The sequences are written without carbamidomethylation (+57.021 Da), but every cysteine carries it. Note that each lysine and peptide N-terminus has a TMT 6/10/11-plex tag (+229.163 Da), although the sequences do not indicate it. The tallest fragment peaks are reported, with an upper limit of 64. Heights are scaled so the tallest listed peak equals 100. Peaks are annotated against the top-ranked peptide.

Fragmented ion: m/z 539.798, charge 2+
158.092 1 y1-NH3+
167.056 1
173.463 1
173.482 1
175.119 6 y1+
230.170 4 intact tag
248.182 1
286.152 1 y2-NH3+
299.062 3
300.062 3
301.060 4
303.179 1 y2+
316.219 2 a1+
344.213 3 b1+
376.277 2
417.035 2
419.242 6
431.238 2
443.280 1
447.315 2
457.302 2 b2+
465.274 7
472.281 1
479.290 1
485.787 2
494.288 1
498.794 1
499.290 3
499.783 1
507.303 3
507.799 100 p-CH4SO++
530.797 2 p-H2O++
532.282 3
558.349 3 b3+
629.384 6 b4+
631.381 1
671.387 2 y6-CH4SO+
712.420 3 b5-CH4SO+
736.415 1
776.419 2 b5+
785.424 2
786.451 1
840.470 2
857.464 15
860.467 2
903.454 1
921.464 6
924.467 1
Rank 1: NLTAM(ox)QR (0.90)
Mods: oxidation on M5
Molecular formula: C41[13C]4H80N13[15N]O14S
Explained intensity: 61%
Backbone bonds with an ion: 6 of 6
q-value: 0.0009
Source protein: Endoplasmic reticulum transmembrane protein (CHLRE_02g108050v5, A8I3S5)
Species: Chlamydomonas reinhardtii
Stretches of unproven order: none

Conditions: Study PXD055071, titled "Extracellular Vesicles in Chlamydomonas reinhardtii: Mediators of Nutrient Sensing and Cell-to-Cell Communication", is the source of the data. Derived from Chlamydomonas reinhardtii. Conditions of this sample: material: extracellular vesicles from culture medium. Cleaved with trypsin. Mass spectrometer: Orbitrap Fusion. Fragmentation method: HCD.